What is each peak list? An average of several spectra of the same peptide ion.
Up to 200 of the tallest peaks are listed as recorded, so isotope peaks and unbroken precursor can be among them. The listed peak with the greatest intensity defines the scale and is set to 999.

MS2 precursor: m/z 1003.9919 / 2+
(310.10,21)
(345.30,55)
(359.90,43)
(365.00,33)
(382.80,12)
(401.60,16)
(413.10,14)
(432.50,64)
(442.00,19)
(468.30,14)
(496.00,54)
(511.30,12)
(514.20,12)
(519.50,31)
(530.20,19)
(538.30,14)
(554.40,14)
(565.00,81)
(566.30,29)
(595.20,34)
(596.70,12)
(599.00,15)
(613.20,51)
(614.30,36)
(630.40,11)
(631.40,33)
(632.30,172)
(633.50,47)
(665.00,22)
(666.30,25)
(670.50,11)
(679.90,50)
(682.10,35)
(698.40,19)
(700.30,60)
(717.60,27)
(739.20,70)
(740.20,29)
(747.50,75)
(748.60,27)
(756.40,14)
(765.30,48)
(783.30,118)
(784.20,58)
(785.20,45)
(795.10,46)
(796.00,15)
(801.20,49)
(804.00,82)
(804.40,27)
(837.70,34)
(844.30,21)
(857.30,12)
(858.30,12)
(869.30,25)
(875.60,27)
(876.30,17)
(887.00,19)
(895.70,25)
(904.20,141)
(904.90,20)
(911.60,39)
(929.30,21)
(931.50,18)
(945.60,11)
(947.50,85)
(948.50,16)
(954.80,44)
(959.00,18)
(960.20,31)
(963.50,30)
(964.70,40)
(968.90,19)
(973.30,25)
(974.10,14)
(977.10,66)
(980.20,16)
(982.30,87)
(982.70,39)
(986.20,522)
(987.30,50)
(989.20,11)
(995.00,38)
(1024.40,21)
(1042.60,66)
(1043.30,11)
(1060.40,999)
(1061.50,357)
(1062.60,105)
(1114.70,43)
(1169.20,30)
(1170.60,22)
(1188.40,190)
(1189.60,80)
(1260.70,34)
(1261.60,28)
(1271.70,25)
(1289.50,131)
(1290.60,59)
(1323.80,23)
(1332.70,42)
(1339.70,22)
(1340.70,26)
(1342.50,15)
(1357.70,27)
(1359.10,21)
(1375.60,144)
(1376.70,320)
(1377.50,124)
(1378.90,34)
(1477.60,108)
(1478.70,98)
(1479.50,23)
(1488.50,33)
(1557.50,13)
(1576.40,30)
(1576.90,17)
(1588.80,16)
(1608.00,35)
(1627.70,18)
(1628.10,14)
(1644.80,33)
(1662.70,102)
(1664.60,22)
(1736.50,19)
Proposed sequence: VTAEETSTKPSEDLSSPTK
Reliability: almost certain, 99%
Runners-up: none in contention
PTMs: none
Molecular formula: C83H139N21O36
Calculated monoisotopic mass: 2005.9692 Da
Bond coverage: 11 of 18
From protein: HMG box-containing protein C28F2.11 (SPBC28F2.11, Q9USU7)
Residues: 200-218
Organism: Schizosaccharomyces pombe
Marked peaks: 345.30 y3, 613.20 b6-H2O, 632.30 y6, 700.30 b7-H2O, 747.50 y7, 748.60 y7 M+1, 801.20 b8-H2O, 804.00 y15++, 904.20 y17++, 929.30 b9-H2O, 947.50 b9, 948.50 b9 M+1, 963.50 y9, 1060.40 y10, 1061.50 y10 M+1, 1170.60 y11-H2O, 1188.40 y11, 1189.60 y11 M+1, 1260.70 b12, 1261.60 b12 M+1, 1271.70 y12-H2O, 1289.50 y12, 1290.60 y12 M+1, 1357.70 b13-H2O, 1375.60 b13, 1376.70 y13, 1377.50 y13 M+1, 1477.60 y14, 1478.70 y14 M+1, 1644.80 b16-H2O, 1662.70 b16

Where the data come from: Derived from Schizosaccharomyces pombe. Fragmentation was done with CID. Fragment masses are of low resolution, good to about 0.5 m/z.